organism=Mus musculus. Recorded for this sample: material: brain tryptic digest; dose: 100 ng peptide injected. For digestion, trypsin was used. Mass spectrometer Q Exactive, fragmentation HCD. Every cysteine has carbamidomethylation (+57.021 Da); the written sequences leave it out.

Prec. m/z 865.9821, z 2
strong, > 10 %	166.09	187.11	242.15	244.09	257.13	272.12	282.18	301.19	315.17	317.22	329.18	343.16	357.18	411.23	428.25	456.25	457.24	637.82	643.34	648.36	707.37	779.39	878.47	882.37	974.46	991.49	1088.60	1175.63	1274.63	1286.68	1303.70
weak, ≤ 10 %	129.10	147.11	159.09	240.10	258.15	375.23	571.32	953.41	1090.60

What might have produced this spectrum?
VSLQQSPLVMSSVVEK (99%)

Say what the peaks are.
1088.60: y10; 428.25: b4; 1175.63: y11; 779.39: y7; 1303.70: y12; 329.18: SLQ internal; 282.18: b3-H2O; 242.15: LQ internal; 411.23: b4-NH3; 648.36: y6; 707.37: y13-H2O²⁺; 457.24: SLQQ internal; 1286.68: y12-NH3; 187.11: b2; 257.13: QQ internal; 643.34: b6; 878.47: y8; 375.23: y3; 129.10: y1-H2O; 147.11: y1; 258.15: y2-H2O

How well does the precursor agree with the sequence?
+12.3 ppm, based on a calculated m/z of 865.9715.

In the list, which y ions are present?
y1, y3, y6, y7, y8, y10, y11 and y12.

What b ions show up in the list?
b2, b4 and b6.

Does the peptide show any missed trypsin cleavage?
None were missed.